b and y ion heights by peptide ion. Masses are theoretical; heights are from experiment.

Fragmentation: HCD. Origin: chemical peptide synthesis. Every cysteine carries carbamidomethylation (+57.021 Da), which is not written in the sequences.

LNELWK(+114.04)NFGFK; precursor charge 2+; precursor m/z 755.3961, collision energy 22
1040.531 ... 100 y7
698.854 ... 69 y10++
357.177 ... 68 b3
854.452 ... 68 y6
612.314 ... 48 y5
1153.615 ... 44 y8
641.833 ... 41 y9++
470.261 ... 40 b4
228.134 ... 35 b2
898.478 ... 35 b6
1282.658 ... 28 y9
351.203 ... 21 y3
147.113 ... 19 y1
656.340 ... 19 b5
498.271 ... 17 y4
1363.679 ... 16 b10
1159.589 ... 10 b8
294.181 ... 8 y2

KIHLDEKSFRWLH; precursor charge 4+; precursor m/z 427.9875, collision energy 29
156.077 ... 100 y1
489.921 ... 60 y11+++
423.224 ... 22 y6++
527.616 ... 21 y12+++
368.198 ... 19 y8+++
665.849 ... 19 y10++
609.307 ... 18 y9++
551.793 ... 15 y8++
487.272 ... 13 y7++
269.161 ... 12 y2
379.245 ... 10 b3
845.442 ... 10 y6
444.235 ... 9 y10+++
607.356 ... 9 b5
758.410 ... 5 y5
304.182 ... 4 b5++
734.378 ... 4 y11++
406.540 ... 3 y9+++
480.930 ... 3 b11+++

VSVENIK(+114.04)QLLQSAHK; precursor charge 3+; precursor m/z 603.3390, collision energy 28
854.971 ... 100 y14++
811.455 ... 79 y13++
761.920 ... 55 y12++
570.299 ... 30 y5
683.383 ... 28 y6
697.399 ... 28 y11++
187.108 ... 25 b2
583.836 ... 19 y9++
924.526 ... 16 y8
796.468 ... 15 y7
442.241 ... 13 y4
640.378 ... 11 y10++
642.346 ... 8 b6
762.923 ... 8 b13++
1166.664 ... 8 y9
147.113 ... 6 y1
284.172 ... 6 y2
342.195 ... 4 y6++
355.209 ... 3 y3
415.219 ... 3 b4
506.775 ... 3 b8++
563.317 ... 3 b9++
884.484 ... 3 b7
1012.542 ... 3 b8
398.737 ... 2 y7++
462.767 ... 2 y8++
529.262 ... 2 b5
1125.626 ... 2 b9
286.176 ... 1 b3

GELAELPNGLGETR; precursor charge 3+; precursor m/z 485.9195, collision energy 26
462.231 ... 100 y4
422.220 ... 66 y8++
843.432 ... 54 y8
187.071 ... 50 b2
300.155 ... 30 b3
478.762 ... 26 y9++
632.336 ... 25 y6
575.315 ... 19 y5
613.319 ... 16 b6
746.379 ... 16 y7
881.436 ... 16 b9
500.235 ... 12 b5
371.193 ... 10 b4
405.209 ... 8 y3
175.119 ... 5 y1
276.167 ... 5 y2

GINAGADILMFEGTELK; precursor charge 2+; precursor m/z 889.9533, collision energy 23
1067.544 ... 100 y9
954.460 ... 81 y8
823.420 ... 61 y7
1423.714 ... 61 y13
1295.655 ... 54 y11
804.901 ... 48 y15++
285.156 ... 44 b3
356.193 ... 39 b4
712.362 ... 39 b8
676.351 ... 31 y6
547.309 ... 30 y5
1366.692 ... 25 y12
484.251 ... 24 b6
1180.628 ... 24 y10
825.446 ... 23 b9
599.278 ... 22 b7
1494.751 ... 22 y14
956.487 ... 16 b10
413.214 ... 12 b5
147.113 ... 11 y1
389.239 ... 10 y3
260.197 ... 9 y2
171.113 ... 8 b2
490.287 ... 8 y4
1103.555 ... 8 b11
1232.598 ... 7 b12
747.879 ... 5 y14++
861.443 ... 4 y16++
1390.667 ... 3 b14
1289.620 ... 2 b13
1519.710 ... 2 b15
1608.794 ... 2 y15
1632.794 ... 1 b16

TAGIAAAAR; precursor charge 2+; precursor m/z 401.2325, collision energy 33
629.373 ... 100 y7
459.267 ... 93 y5
175.119 ... 53 y1
173.092 ... 41 b2
230.114 ... 41 b3
388.230 ... 23 y4
700.410 ... 14 y8
572.352 ... 12 y6
317.193 ... 7 y3
246.156 ... 4 y2
343.198 ... 4 b4

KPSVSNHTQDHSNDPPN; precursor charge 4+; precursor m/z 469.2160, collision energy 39
516.566 ... 100 b14+++
230.114 ... 66 y2
774.345 ... 51 b14++
133.061 ... 30 y1
226.155 ... 30 b2
478.224 ... 28 b13+++
613.330 ... 19 b6
547.765 ... 16 b10++
616.294 ... 16 b11++
157.097 ... 13 b3++
440.209 ... 13 b12+++
375.698 ... 12 b7++
716.832 ... 12 b13++
327.166 ... 10 y3
659.810 ... 10 b12++
411.199 ... 7 b11+++
426.222 ... 7 b8++
750.389 ... 7 b7
1094.522 ... 7 b10
313.187 ... 4 b3
412.255 ... 4 b4

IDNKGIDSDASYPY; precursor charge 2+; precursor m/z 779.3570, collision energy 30
279.134 ... 100 y2
1279.580 ... 9 b12
442.197 ... 5 y3
1116.517 ... 4 b11
641.362 ... 3 b6
528.278 ... 2 b5
756.389 ... 2 b7
958.448 ... 2 b9
1029.485 ... 2 b10
471.256 ... 1 b4